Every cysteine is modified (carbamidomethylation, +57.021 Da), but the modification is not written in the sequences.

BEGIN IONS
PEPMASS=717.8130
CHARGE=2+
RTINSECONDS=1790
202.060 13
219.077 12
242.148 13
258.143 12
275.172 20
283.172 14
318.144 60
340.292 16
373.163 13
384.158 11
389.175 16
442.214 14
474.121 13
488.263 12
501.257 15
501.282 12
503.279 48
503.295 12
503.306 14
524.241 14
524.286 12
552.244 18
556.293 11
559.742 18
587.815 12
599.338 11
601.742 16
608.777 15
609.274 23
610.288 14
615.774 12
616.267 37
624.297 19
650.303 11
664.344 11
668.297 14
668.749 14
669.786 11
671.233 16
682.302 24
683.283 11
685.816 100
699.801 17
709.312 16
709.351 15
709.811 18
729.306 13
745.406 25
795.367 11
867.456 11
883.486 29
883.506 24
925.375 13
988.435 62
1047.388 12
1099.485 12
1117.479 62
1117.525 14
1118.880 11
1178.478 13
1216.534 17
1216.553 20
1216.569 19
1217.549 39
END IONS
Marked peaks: {"275.17": "y2", "503.28": "y4", "745.41": "y6", "988.44": "y7", "1117.48": "y8", "1216.55": "y9", "608.78": "y9++", "682.30": "y10++", "219.08": "b2", "318.14": "b3", "1047.39": "b8", "258.14": "y2-NH3", "599.34": "y5-NH3", "1099.49": "y8-H2O", "685.82": "prec-CH4SO++", "709.31": "prec-NH3++", "709.81": "prec-NH3++ iso1"}
Match: AM[Oxidation]VEY[Phospho]EIDLQK
Est. probability: 99%
Modifications: oxidation on M2 and phosphorylation on Y5; Calculated monoisotopic mass: 1433.6149 Da; Error: -2.4 ppm; Matched intensity: 42%; Bonds covered: 8 of 10; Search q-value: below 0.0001; Order not shown by the fragments: E6-I7, Q10-K11

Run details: Origin (species): Homo sapiens. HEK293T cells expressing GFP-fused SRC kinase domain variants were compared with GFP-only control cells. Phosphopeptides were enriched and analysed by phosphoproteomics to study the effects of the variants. Recorded for this sample: strain: HEK293T; material: cell lysate; extract: TiO2 phosphopeptide enrichment. Proteolytic enzyme: trypsin.